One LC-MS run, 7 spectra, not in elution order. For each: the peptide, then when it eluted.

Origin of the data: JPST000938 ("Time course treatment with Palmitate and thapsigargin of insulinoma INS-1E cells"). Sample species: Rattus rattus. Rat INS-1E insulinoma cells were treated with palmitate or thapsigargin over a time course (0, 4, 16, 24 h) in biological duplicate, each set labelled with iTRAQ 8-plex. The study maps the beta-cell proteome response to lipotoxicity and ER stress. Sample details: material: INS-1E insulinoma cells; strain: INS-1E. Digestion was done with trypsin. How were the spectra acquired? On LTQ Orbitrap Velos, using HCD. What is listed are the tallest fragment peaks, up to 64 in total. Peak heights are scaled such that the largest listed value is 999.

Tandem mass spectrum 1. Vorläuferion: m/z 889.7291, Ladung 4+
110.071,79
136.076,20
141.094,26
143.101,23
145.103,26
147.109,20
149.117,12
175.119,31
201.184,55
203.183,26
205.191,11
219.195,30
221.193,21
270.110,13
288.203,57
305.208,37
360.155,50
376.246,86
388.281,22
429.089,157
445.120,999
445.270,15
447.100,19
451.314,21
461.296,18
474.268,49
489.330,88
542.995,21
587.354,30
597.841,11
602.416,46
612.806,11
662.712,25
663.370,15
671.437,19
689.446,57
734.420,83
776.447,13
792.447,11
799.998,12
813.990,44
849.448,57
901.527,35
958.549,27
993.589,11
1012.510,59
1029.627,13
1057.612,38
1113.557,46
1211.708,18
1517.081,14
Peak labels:
y1 +R 175.119
y2 +I 288.203
y4 +GE 474.268
y5 +L 587.354
y6 +F 734.420
y7 +D 849.448
y8 +Y 1012.510
y9 +T 1113.557
b1 +[iTRAQ8plex]-A 376.246
b2 +L 489.330
b3 +L 602.416
b4 +S 689.446
b6 +PD 901.527
b7 +G 958.549
b8 +V 1057.612
b9++ +H 597.841
b10++ +K[iTRAQ8plex] 813.990
b10+++ 542.995
b13+++ +PFD 662.712
y10-NH3++ 612.806
b4-H2O 671.437
a8 1029.627
PDG internal 270.110
PFD internal 360.155
K[iTRAQ8plex]PFD internal 792.447
imm H 110.071
imm Y 136.076
cleaved tag 305.208
Candidate peptides:
* [iTRAQ8plex]-ALLSPDGVHK[iTRAQ8plex]PFDLSEQTYDFLGEIR: 99%
RT: 80.8 min

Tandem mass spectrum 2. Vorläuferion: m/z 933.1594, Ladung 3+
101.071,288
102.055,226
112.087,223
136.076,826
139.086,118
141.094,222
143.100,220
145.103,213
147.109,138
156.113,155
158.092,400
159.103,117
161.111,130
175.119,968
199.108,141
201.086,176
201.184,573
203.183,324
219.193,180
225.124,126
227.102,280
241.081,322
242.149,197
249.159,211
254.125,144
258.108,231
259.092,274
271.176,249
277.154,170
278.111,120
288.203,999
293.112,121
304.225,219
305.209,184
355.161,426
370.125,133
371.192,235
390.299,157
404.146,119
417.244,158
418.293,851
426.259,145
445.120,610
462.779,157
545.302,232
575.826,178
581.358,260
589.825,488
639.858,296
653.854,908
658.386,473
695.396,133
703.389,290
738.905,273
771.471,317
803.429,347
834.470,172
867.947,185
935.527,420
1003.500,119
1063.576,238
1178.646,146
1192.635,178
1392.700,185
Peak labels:
y1 +R 175.119
y2 +L 288.203
y3 +E 417.244
y4 +Q 545.302
y5 +L 658.386
y6 +L 771.471
y8 +EY 1063.576
y11 +AEE 1392.700
b1 +[iTRAQ8plex]-L 418.293
b2 +Y 581.358
b3 +N 695.396
b4++ +R 426.259
b7 +TPE 1178.646
b7++ 589.825
b8++ +Q 653.854
b9++ +V 703.389
b10++ +A 738.905
b11++ +E 803.429
b12++ +E 867.947
y1-NH3 158.092
y2-NH3 271.176
b4-NH3 834.470
b5-NH3 935.527
a1 390.299
TP internal 199.108
AE internal 201.086
PE internal 227.102
EE-H2O internal 241.081
LQ internal 242.149
YL-CO internal 249.159
EQ internal 258.108
EE internal 259.092
YL internal 277.154
YN internal 278.111
EY internal 293.112
PEQ internal 355.161
LQE internal 371.192
imm Q 101.071
imm E 102.055
imm R-NH3 112.087
imm Y 136.076
cleaved tag 305.209
Candidate peptides:
* [iTRAQ8plex]-LYNRTPEQVAEEEYLLQELR: 99%
RT: 74.9 min

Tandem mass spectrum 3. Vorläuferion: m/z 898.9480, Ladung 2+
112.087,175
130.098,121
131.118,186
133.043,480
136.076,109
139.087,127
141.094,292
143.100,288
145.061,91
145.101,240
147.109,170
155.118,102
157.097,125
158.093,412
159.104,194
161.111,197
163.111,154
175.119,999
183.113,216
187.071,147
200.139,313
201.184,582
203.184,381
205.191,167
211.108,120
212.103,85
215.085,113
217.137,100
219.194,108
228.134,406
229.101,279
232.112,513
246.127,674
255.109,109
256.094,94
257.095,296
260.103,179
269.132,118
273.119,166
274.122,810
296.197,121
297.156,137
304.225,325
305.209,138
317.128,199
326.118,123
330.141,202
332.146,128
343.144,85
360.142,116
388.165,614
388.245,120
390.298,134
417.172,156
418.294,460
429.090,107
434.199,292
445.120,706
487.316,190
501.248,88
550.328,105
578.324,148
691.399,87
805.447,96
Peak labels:
y1 +R 175.119
y4 +SGD 434.199
b1 +[iTRAQ8plex]-L 418.294
b2 +C[Carbamidomethyl] 578.324
b3 +L 691.399
b4 +N 805.447
y1-NH3 158.093
y2-NH3 273.119
y3-NH3 330.141
y4-NH3 417.172
a1 390.298
a2 550.328
C[Carbamidomethyl]VG internal 317.128
C[Carbamidomethyl]LN internal 388.165
C[Carbamidomethyl]LNI internal 501.248
imm R-NH3 112.087
imm C(cam) 133.043
cleaved tag 305.209
Candidate peptides:
* [iTRAQ8plex]-LC[Carbamidomethyl]LNIC[Carbamidomethyl]VGESGDR: 99%
RT: 64.6 min

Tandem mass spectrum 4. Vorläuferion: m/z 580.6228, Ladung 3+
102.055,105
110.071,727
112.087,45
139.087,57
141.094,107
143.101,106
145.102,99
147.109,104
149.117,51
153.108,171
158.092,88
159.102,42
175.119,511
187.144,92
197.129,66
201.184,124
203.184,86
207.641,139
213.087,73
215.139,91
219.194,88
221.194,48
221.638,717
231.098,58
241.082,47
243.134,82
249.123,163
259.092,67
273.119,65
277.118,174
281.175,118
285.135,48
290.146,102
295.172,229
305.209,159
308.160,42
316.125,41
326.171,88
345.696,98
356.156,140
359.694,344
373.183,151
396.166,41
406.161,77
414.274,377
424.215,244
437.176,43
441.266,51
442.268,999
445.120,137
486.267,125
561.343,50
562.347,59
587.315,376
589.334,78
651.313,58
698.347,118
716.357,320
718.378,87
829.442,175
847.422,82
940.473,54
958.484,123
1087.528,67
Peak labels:
y1 +R 175.119
y2 +D 290.146
y3 +M[Oxidation] 437.176
y5 +TI 651.313
b1 +[iTRAQ8plex]-H 442.268
b1++ 221.638
b2 +F 589.334
b2++ 295.172
b3 +E 718.378
b3++ 359.694
b4 +E 847.422
b4++ 424.215
y1-NH3 158.092
y2-NH3 273.119
y3-CH4SO 373.183
y4-CH4SO 486.267
y5-CH4SO 587.315
y6-CH4SO 716.357
y7-CH4SO 829.442
y8-CH4SO 958.484
y9-CH4SO 1087.528
a1 414.274
a2 561.343
TI-CO internal 187.144
TI-H2O internal 197.129
ET-H2O internal 213.087
TI internal 215.139
ET internal 231.098
EE-H2O internal 241.082
EL internal 243.134
FE-CO internal 249.123
EE internal 259.092
FE internal 277.118
FEE internal 406.161
imm E 102.055
imm H 110.071
imm R-NH3 112.087
cleaved tag 305.209
Candidate peptides:
* [iTRAQ8plex]-HFEELETIM[Oxidation]DR: 99%
RT: 54.1 min

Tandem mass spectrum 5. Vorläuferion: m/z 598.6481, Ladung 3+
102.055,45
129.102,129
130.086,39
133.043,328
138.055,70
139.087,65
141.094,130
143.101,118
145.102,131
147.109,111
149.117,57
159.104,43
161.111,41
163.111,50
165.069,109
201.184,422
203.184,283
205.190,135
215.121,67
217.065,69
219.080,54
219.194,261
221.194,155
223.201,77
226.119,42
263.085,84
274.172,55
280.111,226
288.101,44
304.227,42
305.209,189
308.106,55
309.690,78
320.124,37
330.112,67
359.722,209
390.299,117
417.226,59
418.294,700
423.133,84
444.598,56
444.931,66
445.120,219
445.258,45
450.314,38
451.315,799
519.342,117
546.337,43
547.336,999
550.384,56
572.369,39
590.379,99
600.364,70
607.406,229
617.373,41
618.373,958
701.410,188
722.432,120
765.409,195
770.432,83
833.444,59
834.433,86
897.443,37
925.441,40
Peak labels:
y1 +K[iTRAQ8plex] 451.315
y2 +V 550.384
y3 +G 607.406
y4 +D 722.432
b1 +[iTRAQ8plex]-L 418.294
b2 +E 547.336
b3 +A 618.373
b4 +M[Oxidation] 765.409
b5 +C[Carbamidomethyl] 925.441
b3-H2O 600.364
b4-CH4SO 701.410
a1 390.299
a2 519.342
a3 590.379
a5 897.443
AM[Oxidation] internal 219.080
C[Carbamidomethyl]F-CO internal 280.111
C[Carbamidomethyl]F internal 308.106
FDG internal 320.124
C[Carbamidomethyl]FD internal 423.133
imm E 102.055
imm C(cam) 133.043
cleaved tag 305.209
Candidate peptides:
* [iTRAQ8plex]-LEAM[Oxidation]C[Carbamidomethyl]FDGVK[iTRAQ8plex]: 99%
RT: 56.3 min

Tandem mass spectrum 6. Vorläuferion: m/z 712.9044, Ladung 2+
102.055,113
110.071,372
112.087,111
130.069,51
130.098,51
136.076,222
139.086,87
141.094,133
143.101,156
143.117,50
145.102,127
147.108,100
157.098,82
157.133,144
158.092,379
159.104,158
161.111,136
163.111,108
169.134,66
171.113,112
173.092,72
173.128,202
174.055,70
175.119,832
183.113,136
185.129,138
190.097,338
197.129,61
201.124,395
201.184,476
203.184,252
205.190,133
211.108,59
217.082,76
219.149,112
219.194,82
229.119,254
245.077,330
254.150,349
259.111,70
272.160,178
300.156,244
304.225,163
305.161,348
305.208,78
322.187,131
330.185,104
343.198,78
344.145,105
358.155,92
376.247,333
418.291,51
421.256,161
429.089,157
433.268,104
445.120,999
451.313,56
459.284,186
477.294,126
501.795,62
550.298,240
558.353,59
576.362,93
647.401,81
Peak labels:
y1 +R 175.119
y2 +F 322.187
y3 +V 421.256
y4 +E 550.298
b1 +[iTRAQ8plex]-A 376.247
b2 +T 477.294
b3 +V 576.362
b4 +A 647.401
y1-NH3 158.092
y2-NH3 305.161
b2-H2O 459.284
b3-H2O 558.353
TVA-H2O internal 254.150
TVA internal 272.160
ALD internal 300.156
DEV internal 344.145
LDE internal 358.155
imm E 102.055
imm R-NH3 112.087
cleaved tag 305.208
Candidate peptides:
* [iTRAQ8plex]-ATVALDEVFR: 99%
RT: 72.4 min

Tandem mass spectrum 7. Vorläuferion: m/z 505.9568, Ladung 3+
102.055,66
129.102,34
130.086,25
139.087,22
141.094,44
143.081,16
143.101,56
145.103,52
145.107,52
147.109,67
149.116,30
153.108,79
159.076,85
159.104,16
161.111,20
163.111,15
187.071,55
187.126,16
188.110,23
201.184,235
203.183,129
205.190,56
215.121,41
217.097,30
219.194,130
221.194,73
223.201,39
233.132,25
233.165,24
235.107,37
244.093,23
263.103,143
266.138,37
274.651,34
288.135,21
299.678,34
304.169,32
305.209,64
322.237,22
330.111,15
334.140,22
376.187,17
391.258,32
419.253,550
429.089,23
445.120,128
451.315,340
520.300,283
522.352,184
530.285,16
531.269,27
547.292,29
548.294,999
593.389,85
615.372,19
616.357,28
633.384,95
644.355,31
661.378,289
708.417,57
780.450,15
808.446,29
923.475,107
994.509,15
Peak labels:
y1 +K[iTRAQ8plex] 451.315
y2 +A 522.352
y3 +A 593.389
y4 +D 708.417
b1 +[iTRAQ8plex]-N 419.253
b2 +E 548.294
b3 +L 661.378
b4 +F 808.446
b5 +D 923.475
b6 +A 994.509
b2-H2O 530.285
b2-NH3 531.269
b3-NH3 644.355
a1 391.258
a2 520.300
a3 633.384
a4 780.450
AA internal 143.081
DA-CO internal 159.076
DA internal 187.071
FD-CO internal 235.107
FD internal 263.103
FDA internal 334.140
LFD internal 376.187
imm E 102.055
cleaved tag 305.209
Candidate peptides:
* [iTRAQ8plex]-NELFDAAK[iTRAQ8plex]: 99%
RT: 54.5 min